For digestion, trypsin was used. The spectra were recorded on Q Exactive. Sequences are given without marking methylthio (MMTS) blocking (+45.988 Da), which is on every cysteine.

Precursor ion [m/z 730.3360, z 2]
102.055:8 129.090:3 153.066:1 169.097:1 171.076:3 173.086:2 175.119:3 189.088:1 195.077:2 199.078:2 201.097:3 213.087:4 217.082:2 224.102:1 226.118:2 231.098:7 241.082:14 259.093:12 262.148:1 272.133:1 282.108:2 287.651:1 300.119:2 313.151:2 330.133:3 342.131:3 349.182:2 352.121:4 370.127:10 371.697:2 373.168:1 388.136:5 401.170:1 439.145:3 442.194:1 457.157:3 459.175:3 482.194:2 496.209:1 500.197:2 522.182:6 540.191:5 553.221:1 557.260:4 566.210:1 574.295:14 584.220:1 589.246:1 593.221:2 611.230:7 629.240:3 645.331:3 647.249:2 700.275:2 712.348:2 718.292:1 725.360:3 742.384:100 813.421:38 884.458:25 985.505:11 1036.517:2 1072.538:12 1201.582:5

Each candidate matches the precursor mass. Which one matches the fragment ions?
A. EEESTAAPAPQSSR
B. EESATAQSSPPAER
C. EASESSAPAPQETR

A (EEESTAAPAPQSSR).

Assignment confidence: very strong
Assigned peaks:
a1 102.06
internal-AP 169.10
internal-ST-H2O 171.08
y1 175.12
internal-ST 189.09
internal-ES 217.08
internal-PQ 226.12
a2 231.10
b2-H2O 241.08
b2 259.09
y2 262.15
internal-PQS 313.15
y3 349.18
b3-H2O 370.13
y7²⁺ 371.70
b3 388.14
b4-H2O 457.16
y5 574.30
b6-H2O 629.24
y6 645.33
b6 647.25
b7-H2O 700.28
b7 718.29
y7-NH3 725.36
y7 742.38
y8 813.42
y9 884.46
y10 985.51
y11 1072.54
y12 1201.58